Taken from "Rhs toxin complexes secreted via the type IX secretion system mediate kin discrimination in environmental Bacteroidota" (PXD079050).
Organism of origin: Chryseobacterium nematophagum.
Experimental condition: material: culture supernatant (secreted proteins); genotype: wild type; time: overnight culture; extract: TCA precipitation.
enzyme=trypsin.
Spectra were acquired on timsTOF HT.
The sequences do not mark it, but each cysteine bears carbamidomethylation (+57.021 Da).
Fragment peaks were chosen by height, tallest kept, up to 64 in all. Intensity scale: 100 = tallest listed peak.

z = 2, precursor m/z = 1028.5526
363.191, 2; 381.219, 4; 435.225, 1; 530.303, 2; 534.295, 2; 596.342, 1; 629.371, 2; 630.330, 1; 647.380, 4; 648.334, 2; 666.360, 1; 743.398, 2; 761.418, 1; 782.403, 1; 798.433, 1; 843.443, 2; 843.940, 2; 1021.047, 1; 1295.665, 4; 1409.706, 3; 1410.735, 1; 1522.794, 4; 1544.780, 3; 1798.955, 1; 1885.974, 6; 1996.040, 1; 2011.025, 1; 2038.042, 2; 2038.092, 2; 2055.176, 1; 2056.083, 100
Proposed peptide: FIEEFEKKFPNIPVYR
Confidence: uncertain, 60%
What each peak is:
  534.295 y4+
  647.380 y5+
  648.334 b10++
  761.418 y6+
  1295.665 b10+
  1409.706 b11+
  1522.794 b12+
  2056.083 precursor+